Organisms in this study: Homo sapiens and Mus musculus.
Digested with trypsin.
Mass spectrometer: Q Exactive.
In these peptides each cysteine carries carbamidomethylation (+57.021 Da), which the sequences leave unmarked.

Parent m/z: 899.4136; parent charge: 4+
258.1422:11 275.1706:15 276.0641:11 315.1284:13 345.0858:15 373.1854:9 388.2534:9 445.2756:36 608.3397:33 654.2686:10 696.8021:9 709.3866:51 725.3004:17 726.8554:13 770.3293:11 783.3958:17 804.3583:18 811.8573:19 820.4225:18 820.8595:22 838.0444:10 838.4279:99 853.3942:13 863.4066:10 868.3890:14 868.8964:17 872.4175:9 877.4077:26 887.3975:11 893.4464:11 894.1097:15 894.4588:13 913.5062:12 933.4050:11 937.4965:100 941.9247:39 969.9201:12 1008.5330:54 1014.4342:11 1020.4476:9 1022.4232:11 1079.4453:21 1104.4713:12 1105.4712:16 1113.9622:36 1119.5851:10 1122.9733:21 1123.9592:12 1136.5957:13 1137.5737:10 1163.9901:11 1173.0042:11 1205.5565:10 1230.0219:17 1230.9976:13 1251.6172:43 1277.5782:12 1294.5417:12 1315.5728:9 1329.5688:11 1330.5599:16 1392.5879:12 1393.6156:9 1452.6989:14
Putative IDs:
1) NICHEAKNYFDFTLECDSVDQAVETYGLQK - near certain
Mods: only the fixed ones
Molecular formula: C156H232N40O54S2
Precursor mass error: +4.8 ppm
Explained intensity: 70%
Protein's organism: Mus musculus
Order not fixed by the main ion series: N1-E5, N8-F10, C16-D17, Q29-K30
Fragment matches:
* 258.1422 = y(2)-NH3
* 275.1706 = y(2)
* 276.0641 = int(CD)
* 315.1284 = int(DQA)
* 388.2534 = y(3)
* 445.2756 = y(4)
* 608.3397 = y(5)
* 654.2686 = b(5)
* 696.8021 = b(11)^2
* 709.3866 = y(6)
* 725.3004 = b(6)
* 770.3293 = b(12)^2
* 811.8573 = b(13)-H2O^2
* 820.4225 = y(7)-H2O
* 820.8595 = b(13)^2
* 838.4279 = y(7)
* 853.3942 = b(7)
* 868.3890 = b(14)-H2O^2
* 868.8964 = b(14)-NH3^2
* 877.4077 = b(14)^2
* 933.4050 = b(15)-NH3^2
* 937.4965 = y(8)
* 941.9247 = b(15)^2
* 1008.5330 = y(9)
* 1079.4453 = b(17)^2
* 1113.9622 = b(18)-H2O^2
* 1122.9733 = b(18)^2
* 1136.5957 = y(10)
* 1163.9901 = b(19)-NH3^2
* 1230.0219 = b(20)^2
* 1251.6172 = y(11)
* 1277.5782 = b(10)
* 1329.5688 = b(22)^2
* 1392.5879 = b(11)